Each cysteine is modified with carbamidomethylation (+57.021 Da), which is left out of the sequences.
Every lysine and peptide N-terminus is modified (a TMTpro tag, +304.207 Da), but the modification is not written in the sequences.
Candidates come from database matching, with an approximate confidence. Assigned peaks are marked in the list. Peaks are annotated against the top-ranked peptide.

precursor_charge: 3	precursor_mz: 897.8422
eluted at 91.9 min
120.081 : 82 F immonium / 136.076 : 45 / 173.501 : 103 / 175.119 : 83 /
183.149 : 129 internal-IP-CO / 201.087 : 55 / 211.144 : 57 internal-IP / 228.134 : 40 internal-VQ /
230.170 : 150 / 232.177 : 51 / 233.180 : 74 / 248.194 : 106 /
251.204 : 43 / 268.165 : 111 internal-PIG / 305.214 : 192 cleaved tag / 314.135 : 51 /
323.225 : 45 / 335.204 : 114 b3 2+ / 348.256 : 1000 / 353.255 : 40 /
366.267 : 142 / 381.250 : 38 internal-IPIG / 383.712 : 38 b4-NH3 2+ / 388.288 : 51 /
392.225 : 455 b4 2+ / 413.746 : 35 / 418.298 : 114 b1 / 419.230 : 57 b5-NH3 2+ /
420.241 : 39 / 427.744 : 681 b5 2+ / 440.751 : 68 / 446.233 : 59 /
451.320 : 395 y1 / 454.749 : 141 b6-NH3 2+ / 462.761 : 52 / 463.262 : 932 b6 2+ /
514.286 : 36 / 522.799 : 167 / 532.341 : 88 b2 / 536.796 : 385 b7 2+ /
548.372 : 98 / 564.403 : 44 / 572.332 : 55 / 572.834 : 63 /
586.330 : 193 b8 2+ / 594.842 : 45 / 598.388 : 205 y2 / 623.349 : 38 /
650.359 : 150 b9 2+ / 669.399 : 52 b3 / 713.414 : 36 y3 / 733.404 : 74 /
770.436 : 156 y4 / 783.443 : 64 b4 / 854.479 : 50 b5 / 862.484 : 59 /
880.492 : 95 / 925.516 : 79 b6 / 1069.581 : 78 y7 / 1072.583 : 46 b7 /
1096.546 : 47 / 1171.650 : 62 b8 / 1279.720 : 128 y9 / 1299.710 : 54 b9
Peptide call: LNHNAAFVQIPIGLEGDFK
Conf.: 99%
Competing matches: none
Chemical formula: C112[13C]14H197N27[15N]4O33; Calculated monoisotopic mass: 2690.5041 Da; Error: +0.2 ppm; Share of listed intensity explained: 63%; Backbone bonds with an ion: 15 of 18; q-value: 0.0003; Protein's organism: Rattus norvegicus

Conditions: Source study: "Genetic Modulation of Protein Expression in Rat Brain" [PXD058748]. Sample: Rattus norvegicus. The sample: material: whole brain. The digest was prepared with trypsin. Which instrument and fragmentation? Orbitrap Fusion and HCD.